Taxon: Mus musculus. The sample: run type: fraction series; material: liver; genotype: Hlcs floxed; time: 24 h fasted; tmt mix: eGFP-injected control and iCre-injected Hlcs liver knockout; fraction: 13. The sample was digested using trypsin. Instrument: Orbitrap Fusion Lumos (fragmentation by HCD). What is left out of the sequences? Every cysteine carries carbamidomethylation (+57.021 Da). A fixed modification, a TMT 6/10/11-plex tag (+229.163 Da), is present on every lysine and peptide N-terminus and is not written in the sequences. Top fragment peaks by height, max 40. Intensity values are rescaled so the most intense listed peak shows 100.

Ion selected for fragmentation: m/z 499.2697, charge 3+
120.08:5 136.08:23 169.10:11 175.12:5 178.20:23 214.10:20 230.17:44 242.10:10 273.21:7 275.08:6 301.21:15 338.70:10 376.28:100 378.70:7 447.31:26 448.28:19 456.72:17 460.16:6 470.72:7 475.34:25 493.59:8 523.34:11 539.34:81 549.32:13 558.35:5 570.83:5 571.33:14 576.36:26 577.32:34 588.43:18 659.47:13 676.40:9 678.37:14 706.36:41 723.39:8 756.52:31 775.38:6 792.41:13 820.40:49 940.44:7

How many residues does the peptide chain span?
It contains 8 residues.

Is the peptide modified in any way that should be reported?
No, there is none to report.

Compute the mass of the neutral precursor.
It comes to 1494.787 Da, via (m/z − 1.00728) × 3.

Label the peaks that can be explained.
376.28  y(1)
539.34  y(2)
676.40  y(3)
338.70  y(3) 2+
301.21  b(1)
448.28  b(2)
577.32  b(3)
706.36  b(4)
820.40  b(5)
940.44  b(6)-NH3
470.72  b(6)-NH3 2+
273.21  a(1)
549.32  a(3)
678.37  a(4)
792.41  a(5)
493.59  prec-NH3 3+
120.08  Imm-F
136.08  Imm-Y
230.17  intact tag

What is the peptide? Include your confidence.
AFEENHYK
Conf.: confident

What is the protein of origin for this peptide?
Metalloreductase STEAP3 (Steap3, Q8CI59), residues 418 to 425.

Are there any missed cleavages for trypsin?
Count: 0.

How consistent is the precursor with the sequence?
The computed m/z is 499.2697; the error is therefore 0.0 ppm.